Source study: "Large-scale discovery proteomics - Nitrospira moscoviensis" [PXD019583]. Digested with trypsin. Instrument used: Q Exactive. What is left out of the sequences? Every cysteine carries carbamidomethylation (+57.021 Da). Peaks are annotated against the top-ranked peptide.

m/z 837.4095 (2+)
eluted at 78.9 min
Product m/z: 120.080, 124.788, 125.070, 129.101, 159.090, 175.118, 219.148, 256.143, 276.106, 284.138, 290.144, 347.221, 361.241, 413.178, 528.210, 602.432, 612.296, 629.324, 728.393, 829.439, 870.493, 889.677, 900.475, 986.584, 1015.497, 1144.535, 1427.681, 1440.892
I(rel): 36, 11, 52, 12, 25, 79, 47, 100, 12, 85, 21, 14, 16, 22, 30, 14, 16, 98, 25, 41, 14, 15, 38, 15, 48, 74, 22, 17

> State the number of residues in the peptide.
The peptide is 14 residues long.

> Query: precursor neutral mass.
In daltons, 1672.804, from (m/z − 1.00728) × 2.

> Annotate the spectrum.
imm F at 120.080, imm W at 159.090, y(1) at 175.118, a(2) at 219.148, PW-CO internal at 256.143, PW internal at 284.138, y(2) at 290.144, PWE internal at 413.178, PWED internal at 528.210, y(5)-NH3 at 612.296, y(5) at 629.324, y(6) at 728.393, y(7) at 829.439, y(8) at 900.475, y(9) at 1015.497, y(10) at 1144.535, y(12) at 1427.681

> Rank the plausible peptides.
FVPWEDATVPIEDR
ID confidence: almost certain, 99%
Other candidates: none

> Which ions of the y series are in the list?
y1, y2, y5, y6, y7, y8, y9, y10 and y12.

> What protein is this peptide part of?
D-alanine aminotransferase (dat, A0A0K2GIU1), residues 20 to 33.

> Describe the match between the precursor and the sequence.
Calc. m/z 837.4121, error -3.1 ppm.

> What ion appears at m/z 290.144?
The signal at m/z 290.144 corresponds to y(2), namely the last 2 residues (DR), charge 1+.